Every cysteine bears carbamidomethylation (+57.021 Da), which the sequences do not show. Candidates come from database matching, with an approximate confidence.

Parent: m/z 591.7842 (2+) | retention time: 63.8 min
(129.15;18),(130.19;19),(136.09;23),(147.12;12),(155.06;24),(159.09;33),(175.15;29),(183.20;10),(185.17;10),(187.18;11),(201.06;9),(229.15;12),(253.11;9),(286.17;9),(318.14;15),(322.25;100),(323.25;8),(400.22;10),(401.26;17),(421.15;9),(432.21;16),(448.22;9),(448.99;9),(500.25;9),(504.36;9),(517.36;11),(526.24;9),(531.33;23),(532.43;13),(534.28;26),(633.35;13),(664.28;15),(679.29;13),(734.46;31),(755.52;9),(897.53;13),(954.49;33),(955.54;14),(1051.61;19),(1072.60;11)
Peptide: MPGYTVPDFR
Reliability: 99%
Competing matches: none found
PTMs: none
Calculated mass: 1181.5539 Da
Cleavages seen: 8 of 9
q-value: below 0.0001
Protein: Acyl-acyl-carrier protein desaturase DesA1 (des, I7FL78)
Organism: Mycolicibacterium smegmatis
Measured neutral mass: 1181.554 Da
Order taken from the database: P7-D8
Fragment assignments:
(129.15;18) = unknown,(130.19;19) = unknown,(136.09;23) = Y immonium,(147.12;12) = unknown,(155.06;24) = unknown,(159.09;33) = unknown,(175.15;29) = y1,(183.20;10) = unknown,(185.17;10) = unknown,(187.18;11) = unknown,(201.06;9) = a2,(229.15;12) = b2,(253.11;9) = unknown,(286.17;9) = b3,(318.14;15) = unknown,(322.25;100) = y2,(323.25;8) = unknown,(400.22;10) = unknown,(401.26;17) = unknown,(421.15;9) = a4,(432.21;16) = b4-NH3,(448.22;9) = unknown,(448.99;9) = unknown,(500.25;9) = unknown,(504.36;9) = unknown,(517.36;11) = y4-NH3 or y9-H2O++,(526.24;9) = y9++,(531.33;23) = unknown,(532.43;13) = unknown,(534.28;26) = y4,(633.35;13) = y5,(664.28;15) = unknown,(679.29;13) = unknown,(734.46;31) = y6,(755.52;9) = unknown,(897.53;13) = y7,(954.49;33) = y8,(955.54;14) = y8 13C,(1051.61;19) = y9,(1072.60;11) = unknown

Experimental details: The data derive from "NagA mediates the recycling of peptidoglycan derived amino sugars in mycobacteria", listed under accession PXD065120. Material from Mycolicibacterium smegmatis was analysed. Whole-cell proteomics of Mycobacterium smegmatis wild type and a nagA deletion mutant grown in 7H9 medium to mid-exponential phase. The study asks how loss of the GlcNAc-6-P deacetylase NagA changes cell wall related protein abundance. Sample conditions: material: whole cells; medium: Middlebrook 7H9; time: mid-exponential phase (OD600 0.8); genotype: wild type. The sample was digested using trypsin. Data were collected on Orbitrap Fusion. Fragment m/z values are accurate only to about 0.5.